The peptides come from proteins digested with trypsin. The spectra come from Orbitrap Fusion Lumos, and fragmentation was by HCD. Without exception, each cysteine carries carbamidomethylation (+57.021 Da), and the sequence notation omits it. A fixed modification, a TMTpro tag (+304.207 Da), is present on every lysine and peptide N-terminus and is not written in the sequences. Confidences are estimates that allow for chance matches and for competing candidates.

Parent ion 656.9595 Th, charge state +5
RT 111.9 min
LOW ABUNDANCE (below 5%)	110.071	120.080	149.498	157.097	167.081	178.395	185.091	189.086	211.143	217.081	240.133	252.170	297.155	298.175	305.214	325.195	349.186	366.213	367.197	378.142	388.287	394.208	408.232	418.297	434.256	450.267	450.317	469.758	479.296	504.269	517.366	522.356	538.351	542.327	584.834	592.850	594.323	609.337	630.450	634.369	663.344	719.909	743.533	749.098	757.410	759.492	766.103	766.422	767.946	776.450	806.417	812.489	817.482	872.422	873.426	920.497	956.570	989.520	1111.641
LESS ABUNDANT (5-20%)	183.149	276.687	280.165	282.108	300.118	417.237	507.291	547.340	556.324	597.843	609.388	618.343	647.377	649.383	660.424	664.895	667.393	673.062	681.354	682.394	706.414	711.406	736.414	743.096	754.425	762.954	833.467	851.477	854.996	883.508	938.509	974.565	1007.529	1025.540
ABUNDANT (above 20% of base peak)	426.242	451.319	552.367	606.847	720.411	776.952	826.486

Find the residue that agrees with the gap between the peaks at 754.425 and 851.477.
The match is proline (P): gap 97.052, residue mass 97.053.

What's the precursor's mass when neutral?
Take the m/z, subtract 1.00728, multiply what remains by 5, and you get 3279.761 Da.

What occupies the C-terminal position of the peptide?
That is lysine (K).

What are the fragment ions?
451.32 y1 +K
552.37 y2 +T
276.69 y2²⁺
667.39 y3 +D
754.43 y4 +S
851.48 y5 +P
426.24 y5²⁺
938.51 y6 +S
469.76 y6²⁺
1025.54 y7 +S
618.34 y9²⁺ +PL
434.26 b1 +E
547.34 b2 +L
660.42 b3 +L
759.49 b4 +V
1111.64 b7 +SQH
556.32 b7²⁺
606.85 b8²⁺ +T
720.41 b10²⁺ +VQ
776.95 b11²⁺ +L
826.49 b12²⁺ +V
855.00 b13²⁺ +G
883.51 b14²⁺ +G
649.38 y3-H2O
325.20 y3-H2O²⁺
736.41 y4-H2O
833.47 y5-H2O
417.24 y5-H2O²⁺
920.50 y6-H2O
1007.53 y7-H2O
504.27 y7-H2O²⁺
609.34 y9-H2O²⁺
766.42 y13-H3PO4²⁺
956.57 b6-H2O
597.84 b8-H2O²⁺
647.38 b9-H2O²⁺
711.41 b10-H2O²⁺
767.95 b11-H2O²⁺
817.48 b12-H2O²⁺
157.10 internal VG
167.08 internal SP-H2O
183.15 internal PL-CO
185.09 internal SP
189.09 internal DT-CO
211.14 internal PL
217.08 internal DT
280.17 internal PLS-H2O
282.11 internal PSD-H2O
298.18 internal PLS
300.12 internal PSD
378.14 internal LS[+79.9663]P
110.07 imm H
305.21 whole tag

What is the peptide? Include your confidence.
ELLVSQHTVQLVGGLS[+79.9663]PLSSPSDTK - 0.90 / ELLVSQHTVQLVGGLSPLS[+79.9663]SPSDTK - 0.05

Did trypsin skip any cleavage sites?
No, none.

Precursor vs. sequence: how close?
Theoretical m/z 656.9595; mass error 0.0 ppm.

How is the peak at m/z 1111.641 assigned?
The ion observed at m/z 1111.641 is b7. It represents the first 7 residues (ELLVSQH), charge 1+.